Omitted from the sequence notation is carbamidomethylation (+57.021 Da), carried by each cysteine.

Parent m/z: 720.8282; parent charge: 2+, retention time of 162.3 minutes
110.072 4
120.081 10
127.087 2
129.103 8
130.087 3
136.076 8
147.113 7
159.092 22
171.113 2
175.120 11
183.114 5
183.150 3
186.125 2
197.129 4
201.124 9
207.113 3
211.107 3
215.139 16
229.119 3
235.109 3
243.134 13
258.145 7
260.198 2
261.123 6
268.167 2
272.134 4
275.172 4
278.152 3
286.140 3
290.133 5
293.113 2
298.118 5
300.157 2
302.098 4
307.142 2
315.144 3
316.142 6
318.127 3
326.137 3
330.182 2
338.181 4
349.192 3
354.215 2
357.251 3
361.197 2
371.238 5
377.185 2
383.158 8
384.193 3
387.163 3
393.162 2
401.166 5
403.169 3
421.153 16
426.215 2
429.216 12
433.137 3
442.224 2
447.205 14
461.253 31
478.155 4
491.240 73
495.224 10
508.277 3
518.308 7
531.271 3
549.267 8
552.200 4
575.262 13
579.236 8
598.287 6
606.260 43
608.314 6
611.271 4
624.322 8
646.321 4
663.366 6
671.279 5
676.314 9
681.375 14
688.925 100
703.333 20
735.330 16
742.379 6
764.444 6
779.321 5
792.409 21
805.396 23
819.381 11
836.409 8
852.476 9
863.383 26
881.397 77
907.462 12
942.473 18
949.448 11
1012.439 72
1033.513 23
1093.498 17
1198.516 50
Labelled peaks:
y1 +K 147.113
y2 +Q 275.172
y3 +W 461.253
y4 +Y 624.322
y6 +CP 881.397
y7 +M 1012.439
y8 +W 1198.516
b2 +IE 243.134
b3 +W 429.216
y1-H2O 129.103
y1-NH3 130.087
y2-NH3 258.145
a2 215.139
internal-CPY 421.153
internal-PYW 447.205
internal-WMC 478.155
internal-PYWQ 575.262
imm. Y 136.076
imm. W 159.092
Sequences that fit:
1) IEWMCPYWQK - firm, 99%
Modifications: only the fixed ones | Formula: C68H93N15O16S2 | Theoretical neutral mass: 1439.6366 Da | Bond coverage: 7 of 9 | Taxon: Toxoplasma gondii | Precursor neutral mass: 1439.642 Da | Residues whose order the peaks leave open: I1-E2, C5-P6

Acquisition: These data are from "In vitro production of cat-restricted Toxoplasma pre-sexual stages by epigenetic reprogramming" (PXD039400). The study's record names Homo sapiens and Toxoplasma gondii RH. Cleaved with trypsin. Acquisition instrument: Q Exactive HF.